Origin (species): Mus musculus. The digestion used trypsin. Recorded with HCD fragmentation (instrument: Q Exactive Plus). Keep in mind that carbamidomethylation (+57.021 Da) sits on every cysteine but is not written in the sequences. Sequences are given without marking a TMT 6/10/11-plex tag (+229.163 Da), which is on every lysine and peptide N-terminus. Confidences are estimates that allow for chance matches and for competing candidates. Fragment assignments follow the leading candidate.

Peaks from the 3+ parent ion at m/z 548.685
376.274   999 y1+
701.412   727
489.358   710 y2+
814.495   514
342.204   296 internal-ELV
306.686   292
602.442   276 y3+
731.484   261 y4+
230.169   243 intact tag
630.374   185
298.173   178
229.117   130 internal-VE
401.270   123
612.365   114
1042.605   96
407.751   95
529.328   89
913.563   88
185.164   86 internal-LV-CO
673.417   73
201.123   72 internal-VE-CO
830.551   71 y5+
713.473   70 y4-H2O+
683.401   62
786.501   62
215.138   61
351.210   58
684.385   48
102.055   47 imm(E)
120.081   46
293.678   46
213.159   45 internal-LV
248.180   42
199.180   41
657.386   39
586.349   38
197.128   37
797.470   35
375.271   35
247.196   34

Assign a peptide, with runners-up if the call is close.
LQTELVEILK [probable]

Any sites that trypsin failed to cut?
There are none.

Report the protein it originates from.
Cullin-5 (Cul5, Q9D5V5), residues 734 to 743.

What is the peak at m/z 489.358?
Peak m/z 489.358 -> y2+: the last 2 residues (LK), charge 1+.